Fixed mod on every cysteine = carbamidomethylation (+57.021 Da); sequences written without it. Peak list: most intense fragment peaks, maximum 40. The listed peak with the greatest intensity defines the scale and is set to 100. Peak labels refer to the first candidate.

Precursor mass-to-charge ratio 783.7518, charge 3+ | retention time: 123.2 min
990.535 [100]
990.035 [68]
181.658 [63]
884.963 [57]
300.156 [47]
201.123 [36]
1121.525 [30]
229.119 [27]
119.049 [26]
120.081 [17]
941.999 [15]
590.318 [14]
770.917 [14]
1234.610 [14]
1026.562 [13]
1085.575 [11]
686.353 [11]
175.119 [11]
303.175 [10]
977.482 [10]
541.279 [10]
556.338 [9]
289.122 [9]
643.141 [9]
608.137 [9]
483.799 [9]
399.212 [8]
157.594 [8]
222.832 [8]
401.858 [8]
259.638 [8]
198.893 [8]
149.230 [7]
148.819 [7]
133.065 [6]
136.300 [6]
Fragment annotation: 175.12 [y(1) +R]; 303.18 [y(2) +Q]; 770.92 [y(14)++]; 884.96 [y(16)++ +PM]; 990.04 [y(18)++ +PL]; 229.12 [b(2) +DL]; 300.16 [b(3) +A]; 201.12 [a(2)]; 990.54 [y(18)++ isotope]
ID: DLAAPLPMAVIGDMLGVRPEQR
ID confidence: 90%
PTMs: none
Elemental formula: C102H173N29O30S2
Share of listed intensity explained: 51%
Backbone bonds with an ion: 7 of 21
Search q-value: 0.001
Protein: Steroid C26-monooxygenase (cyp142, P9WPL5)
Observed mass: 2348.234 Da

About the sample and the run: The sample analysed here came from Mycobacterium tuberculosis H37Rv. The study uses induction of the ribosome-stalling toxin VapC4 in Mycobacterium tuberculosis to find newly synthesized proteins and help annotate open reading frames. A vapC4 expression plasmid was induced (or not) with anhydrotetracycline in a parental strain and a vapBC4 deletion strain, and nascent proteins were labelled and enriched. Protease: trypsin. Mass spectrometer: Orbitrap Eclipse.